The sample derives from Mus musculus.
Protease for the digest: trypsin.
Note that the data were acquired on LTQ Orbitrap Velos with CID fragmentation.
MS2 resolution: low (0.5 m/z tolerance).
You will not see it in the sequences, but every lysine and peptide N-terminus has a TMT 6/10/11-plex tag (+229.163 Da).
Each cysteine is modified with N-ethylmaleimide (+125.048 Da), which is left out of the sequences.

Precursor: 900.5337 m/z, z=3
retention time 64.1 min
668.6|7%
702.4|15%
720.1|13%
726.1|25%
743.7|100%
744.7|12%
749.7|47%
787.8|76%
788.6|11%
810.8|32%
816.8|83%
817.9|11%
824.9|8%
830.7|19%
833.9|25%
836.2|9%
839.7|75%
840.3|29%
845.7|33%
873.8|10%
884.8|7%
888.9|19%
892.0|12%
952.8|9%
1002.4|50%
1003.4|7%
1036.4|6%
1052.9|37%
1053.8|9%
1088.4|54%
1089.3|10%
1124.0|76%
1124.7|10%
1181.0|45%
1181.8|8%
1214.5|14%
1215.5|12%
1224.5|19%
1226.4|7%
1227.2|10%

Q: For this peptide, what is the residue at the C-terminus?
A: The residue is phenylalanine (F).

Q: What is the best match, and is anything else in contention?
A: LKPAFIKPYGTVTAANSSF
Est. probability: 99%

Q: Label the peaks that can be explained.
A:
743.7 b7 2+
816.8 b17 3+
1124.0 b15 2+
787.8 b16 3+
1088.4 b14 2+
1002.4 b12 2+
749.7 b15 3+
1181.0 b16 2+
1052.9 b13 2+
845.7 b18 3+
1224.5 b17 2+
702.4 b13 3+
1214.5 y12
1215.5 y12 isotope
873.8 b9 2+
952.8 b11 2+
668.6 b12 3+

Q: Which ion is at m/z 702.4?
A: The identity of the m/z 702.4 peak is b13 3+: the first 13 residues (LKPAFIKPYGTVT), charge 3+.

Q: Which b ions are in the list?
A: b7, b9, b11, b12, b13, b14, b15, b16, b17 and b18.